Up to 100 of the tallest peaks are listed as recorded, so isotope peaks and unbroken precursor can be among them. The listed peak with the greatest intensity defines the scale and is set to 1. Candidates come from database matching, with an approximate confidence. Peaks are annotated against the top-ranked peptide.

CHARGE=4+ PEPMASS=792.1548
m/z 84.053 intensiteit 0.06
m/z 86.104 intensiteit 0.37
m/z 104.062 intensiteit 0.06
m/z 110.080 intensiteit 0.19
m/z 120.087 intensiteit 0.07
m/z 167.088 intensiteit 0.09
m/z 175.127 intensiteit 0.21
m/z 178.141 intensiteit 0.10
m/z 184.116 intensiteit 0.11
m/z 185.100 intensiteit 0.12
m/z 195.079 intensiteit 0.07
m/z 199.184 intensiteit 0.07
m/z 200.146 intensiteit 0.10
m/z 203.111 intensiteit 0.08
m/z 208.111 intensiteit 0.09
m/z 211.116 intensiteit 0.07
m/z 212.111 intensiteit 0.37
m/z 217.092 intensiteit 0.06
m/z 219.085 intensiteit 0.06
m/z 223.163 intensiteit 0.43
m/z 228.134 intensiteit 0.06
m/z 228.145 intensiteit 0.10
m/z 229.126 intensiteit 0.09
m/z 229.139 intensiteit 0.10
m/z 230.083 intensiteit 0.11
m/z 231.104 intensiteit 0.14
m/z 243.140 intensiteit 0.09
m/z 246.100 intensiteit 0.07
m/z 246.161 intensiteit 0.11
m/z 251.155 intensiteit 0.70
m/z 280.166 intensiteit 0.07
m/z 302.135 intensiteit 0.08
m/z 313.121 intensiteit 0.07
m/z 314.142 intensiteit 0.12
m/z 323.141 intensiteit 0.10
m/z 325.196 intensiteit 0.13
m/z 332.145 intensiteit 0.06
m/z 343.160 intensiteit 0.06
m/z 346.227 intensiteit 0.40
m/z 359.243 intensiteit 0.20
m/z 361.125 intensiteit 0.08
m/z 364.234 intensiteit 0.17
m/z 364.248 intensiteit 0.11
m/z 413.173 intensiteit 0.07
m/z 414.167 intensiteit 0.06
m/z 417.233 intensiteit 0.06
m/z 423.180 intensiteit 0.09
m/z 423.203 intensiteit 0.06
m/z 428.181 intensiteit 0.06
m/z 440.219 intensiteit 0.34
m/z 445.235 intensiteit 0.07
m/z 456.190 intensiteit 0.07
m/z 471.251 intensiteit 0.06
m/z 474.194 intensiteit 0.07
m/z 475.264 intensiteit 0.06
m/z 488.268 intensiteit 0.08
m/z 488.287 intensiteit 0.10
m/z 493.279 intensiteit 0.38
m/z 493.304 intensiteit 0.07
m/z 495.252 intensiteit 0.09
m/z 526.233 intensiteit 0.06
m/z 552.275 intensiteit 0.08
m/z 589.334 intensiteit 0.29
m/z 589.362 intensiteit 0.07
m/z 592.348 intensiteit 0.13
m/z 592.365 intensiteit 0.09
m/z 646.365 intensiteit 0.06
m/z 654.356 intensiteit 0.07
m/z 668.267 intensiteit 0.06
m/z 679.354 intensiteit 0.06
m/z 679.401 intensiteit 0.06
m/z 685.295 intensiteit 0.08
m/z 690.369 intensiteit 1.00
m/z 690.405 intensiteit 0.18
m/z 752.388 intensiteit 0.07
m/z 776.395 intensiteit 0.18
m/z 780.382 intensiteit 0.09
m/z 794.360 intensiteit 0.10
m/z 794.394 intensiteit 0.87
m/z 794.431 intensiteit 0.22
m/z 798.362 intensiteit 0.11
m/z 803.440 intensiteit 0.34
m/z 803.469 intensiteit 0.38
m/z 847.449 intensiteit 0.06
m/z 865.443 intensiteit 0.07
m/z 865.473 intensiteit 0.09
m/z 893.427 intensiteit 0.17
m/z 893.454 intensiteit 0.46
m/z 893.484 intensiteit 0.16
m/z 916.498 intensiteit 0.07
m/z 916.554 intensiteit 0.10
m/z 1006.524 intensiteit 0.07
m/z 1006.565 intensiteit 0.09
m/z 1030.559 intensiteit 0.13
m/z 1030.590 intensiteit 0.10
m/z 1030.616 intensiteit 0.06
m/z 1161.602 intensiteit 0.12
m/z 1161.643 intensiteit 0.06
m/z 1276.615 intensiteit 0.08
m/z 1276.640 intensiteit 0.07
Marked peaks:
246.161	y2 +AR
359.243	y3 +I
488.287	y4 +E
589.334	y5 +T
690.369	y6 +T
803.469	y7 +L
916.554	y8 +L
1030.590	y9 +N
1161.643	y10 +M
1276.640	y11 +D
752.388	y13^2 +NL
251.155	b2 +HL
364.234	b3 +I
493.279	b4 +E
592.348	b5 +V
794.394	b7 +SD
893.484	b8 +V
1006.565	b9 +I
228.145	y2-H2O
229.126	y2-NH3
471.251	y4-NH3
346.227	b3-H2O
475.264	b4-H2O
776.395	b7-H2O
302.135	int VSD
332.145	int TTE
440.219	int PNLD
445.235	int LTTE
Top candidate: HLIEVSDVINDTTQPNLDMNLLTTEIAR [secure, 99%]
Matched intensity: 45% | Bond coverage: 18 of 27 | Neutral mass: 3164.590 Da | Residues whose order the peaks leave open: H1-L2, S6-D7, N10-P15, N16-L17, A27-R28

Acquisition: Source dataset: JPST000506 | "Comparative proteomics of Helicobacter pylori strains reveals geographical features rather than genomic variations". Sample conditions: organism: Helicobacter pylori. Proteins were subjected to digestion with trypsin.